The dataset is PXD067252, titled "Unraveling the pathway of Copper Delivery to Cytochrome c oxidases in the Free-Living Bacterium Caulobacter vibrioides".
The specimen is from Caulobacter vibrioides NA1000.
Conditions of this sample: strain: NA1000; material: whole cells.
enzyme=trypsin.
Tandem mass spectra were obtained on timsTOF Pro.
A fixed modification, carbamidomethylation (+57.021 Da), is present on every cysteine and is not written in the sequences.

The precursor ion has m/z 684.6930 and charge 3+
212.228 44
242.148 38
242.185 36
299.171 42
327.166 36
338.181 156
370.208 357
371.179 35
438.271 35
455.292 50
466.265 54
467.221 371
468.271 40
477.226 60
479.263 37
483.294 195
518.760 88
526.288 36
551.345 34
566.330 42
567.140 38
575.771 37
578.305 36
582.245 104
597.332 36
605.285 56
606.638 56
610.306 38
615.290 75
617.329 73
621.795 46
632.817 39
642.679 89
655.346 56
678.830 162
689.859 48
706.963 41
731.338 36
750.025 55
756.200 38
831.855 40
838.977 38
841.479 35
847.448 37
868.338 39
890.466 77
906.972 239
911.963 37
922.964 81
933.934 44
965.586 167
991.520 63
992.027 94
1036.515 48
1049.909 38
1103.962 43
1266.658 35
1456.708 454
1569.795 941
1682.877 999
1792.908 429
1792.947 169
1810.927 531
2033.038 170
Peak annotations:
- y2, 338.181
- y3, 467.221
- y4, 582.245
- y9 2+, 621.795
- y11, 1456.708
- y12, 1569.795
- y13, 1682.877
- y14, 1810.927
- b3, 242.148
- b4, 370.208
- b5, 483.294
- y7-H2O 2+, 477.226
- y14-H2O, 1792.908
- b5-NH3, 466.265
- b11-NH3 2+, 597.332
- internal GLQ, 299.171
Hits:
1. AGLQIITIRDELFDEYR | 0.99
Theoretical neutral mass: 2051.0688 Da; Precursor mass error: -5.6 ppm; Matched intensity: 62%; Backbone bonds with an ion: 8 of 16; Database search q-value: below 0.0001; Protein: Cyclopropane-fatty-acyl-phospholipid synthase (CCNA_01494, A0A0H3C6R6); Position in protein: 297-313; Species: Caulobacter vibrioides